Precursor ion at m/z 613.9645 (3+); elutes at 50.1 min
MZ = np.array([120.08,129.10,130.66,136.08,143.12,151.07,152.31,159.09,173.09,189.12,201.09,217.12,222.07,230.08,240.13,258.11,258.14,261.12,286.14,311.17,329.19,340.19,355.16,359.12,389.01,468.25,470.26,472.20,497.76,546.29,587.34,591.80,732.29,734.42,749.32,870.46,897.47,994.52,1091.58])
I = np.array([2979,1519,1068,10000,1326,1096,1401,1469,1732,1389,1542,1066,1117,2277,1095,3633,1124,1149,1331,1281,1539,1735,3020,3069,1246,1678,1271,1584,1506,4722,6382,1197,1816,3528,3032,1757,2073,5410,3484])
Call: NDELNYPPYFPELTK (99%)
Chemical formula: C86H122N18O27
Calculated monoisotopic mass: 1838.8727 Da
Precursor error: -0.5 ppm
Backbone bonds with an ion: 8 of 14
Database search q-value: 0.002
Source protein: Sucrase-isomaltase, intestinal (SI, P14410)
Protein positions: 1412-1426
Organism: Homo sapiens
Measured neutral mass: 1838.872 Da
Order not shown by the fragments: N1-D2, N5-Y6, P11-K15
Fragment annotation:
ion	m/z
y5	587.34
y6	734.42
y7	897.47
y8	994.52
y8(2+)	497.76
y9	1091.58
y9(2+)	546.29
b2	230.08
b3	359.12
b4	472.20
b6	749.32
y1-H2O	129.10
b6-NH3	732.29
YP internal	261.12
F immonium	120.08
Y immonium	136.08

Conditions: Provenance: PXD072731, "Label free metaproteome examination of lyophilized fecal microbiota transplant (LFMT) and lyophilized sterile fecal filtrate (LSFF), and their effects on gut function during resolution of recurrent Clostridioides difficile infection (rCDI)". The material is from Homo sapiens. Metaproteomics of stool from recurrent Clostridioides difficile infection patients treated with lyophilized fecal microbiota transplant (LFMT) or lyophilized sterile fecal filtrate (LSFF), at baseline and 24 weeks after treatment. The investigational products themselves were also compared, split into soluble and insoluble fractions. The runs here appear to be the investigational product fractions. Enzyme used for proteolysis: trypsin. For these measurements the instrument was Orbitrap Exploris 480 and fragmentation was done by HCD.